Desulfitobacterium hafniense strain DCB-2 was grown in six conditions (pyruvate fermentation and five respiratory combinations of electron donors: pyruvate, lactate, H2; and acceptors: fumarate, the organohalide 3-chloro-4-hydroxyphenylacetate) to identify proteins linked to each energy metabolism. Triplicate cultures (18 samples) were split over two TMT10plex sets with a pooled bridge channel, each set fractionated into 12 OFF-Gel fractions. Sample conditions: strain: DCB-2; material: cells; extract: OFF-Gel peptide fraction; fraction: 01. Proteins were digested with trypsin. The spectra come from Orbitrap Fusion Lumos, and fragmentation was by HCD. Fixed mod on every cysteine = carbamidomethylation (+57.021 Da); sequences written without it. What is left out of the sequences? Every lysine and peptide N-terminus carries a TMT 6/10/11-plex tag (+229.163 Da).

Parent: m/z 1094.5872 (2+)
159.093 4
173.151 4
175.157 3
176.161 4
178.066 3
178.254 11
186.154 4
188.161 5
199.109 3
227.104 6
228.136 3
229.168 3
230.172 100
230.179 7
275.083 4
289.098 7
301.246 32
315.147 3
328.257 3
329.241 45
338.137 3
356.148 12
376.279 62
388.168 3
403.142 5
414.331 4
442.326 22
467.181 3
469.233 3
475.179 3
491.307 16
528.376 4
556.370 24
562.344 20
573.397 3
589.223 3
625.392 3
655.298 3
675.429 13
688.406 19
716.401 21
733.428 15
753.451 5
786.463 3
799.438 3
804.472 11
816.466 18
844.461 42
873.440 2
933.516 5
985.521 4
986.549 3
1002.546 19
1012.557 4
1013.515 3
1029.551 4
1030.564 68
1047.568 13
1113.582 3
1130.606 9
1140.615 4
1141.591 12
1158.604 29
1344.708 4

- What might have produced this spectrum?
  VLNCQWQPEELADK
How sure: almost certain, 99%

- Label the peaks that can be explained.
  159.093 Imm-W | 199.109 internal-PE-CO | 227.104 internal-PE | 228.136 internal-LN | 230.172 tag ion | 275.083 internal-NC | 289.098 internal-CQ | 301.246 a1 | 315.147 internal-QW | 329.241 b1 | 338.137 internal-PEE-H2O | 356.148 internal-PEE | 376.279 y1 | 388.168 internal-LNC | 403.142 internal-NCQ | 414.331 a2 | 442.326 b2 | 469.233 internal-PEEL | 475.179 internal-CQW | 491.307 y2 | 528.376 a3 | 556.370 b3 | 562.344 y3 | 589.223 internal-NCQW | 655.298 internal-PEELAD | 675.429 y4 | 688.406 a4 | 716.401 b4 | 786.463 y5-H2O | 804.472 y5 | 816.466 a5 | 844.461 b5 | 933.516 y6 | 1012.557 y7-H2O | 1013.515 b6-NH3 | 1030.564 y7 | 1130.606 a7 | 1140.615 y8-H2O | 1158.604 b7 | 1344.708 y9

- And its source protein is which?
  Pyruvate:ferredoxin oxidoreductase (Dhaf_0054, B8FY18), residues 509 to 522.

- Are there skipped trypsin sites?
  It has none.

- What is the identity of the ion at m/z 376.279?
  m/z 376.279 is due to y1, that is, the last residue (K), charge 1+.